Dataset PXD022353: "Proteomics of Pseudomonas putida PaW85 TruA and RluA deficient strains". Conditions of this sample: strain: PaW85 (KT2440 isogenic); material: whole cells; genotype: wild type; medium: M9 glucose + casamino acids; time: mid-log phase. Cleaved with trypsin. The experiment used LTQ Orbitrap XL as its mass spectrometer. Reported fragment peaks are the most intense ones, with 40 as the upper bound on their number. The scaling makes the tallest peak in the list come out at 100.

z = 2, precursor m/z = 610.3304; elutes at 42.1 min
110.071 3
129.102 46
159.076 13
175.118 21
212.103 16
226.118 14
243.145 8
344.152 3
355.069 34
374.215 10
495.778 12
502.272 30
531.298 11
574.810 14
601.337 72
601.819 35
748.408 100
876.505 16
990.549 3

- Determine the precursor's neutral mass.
  1218.646 Da, obtained as 2 × (m/z − 1.00728).

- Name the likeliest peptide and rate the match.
  1. ASANKFVQAQR (confidence 99%)

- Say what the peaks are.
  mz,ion
159.076,b2
175.118,y1
212.103,b3-H2O
243.145,int. NK
344.152,b4
374.215,y3
495.778,y8^2
502.272,y4
531.298,y9^2
574.810,y10^2
601.337,y5
601.819,precursor-NH3^2
748.408,y6
876.505,y7
990.549,y8

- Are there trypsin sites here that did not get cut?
  The missed-cleavage count is 1, with no cut after K5.

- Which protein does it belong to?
  RNA polymerase-associated protein RapA (rapA, Q88NR0), residues 853 to 863.

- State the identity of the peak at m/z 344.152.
  The identity of the m/z 344.152 peak is b4: the first 4 residues (ASAN), charge 1+.

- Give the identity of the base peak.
  The signal at m/z 748.408 is annotated y6: the last 6 residues (FVQAQR), charge 1+.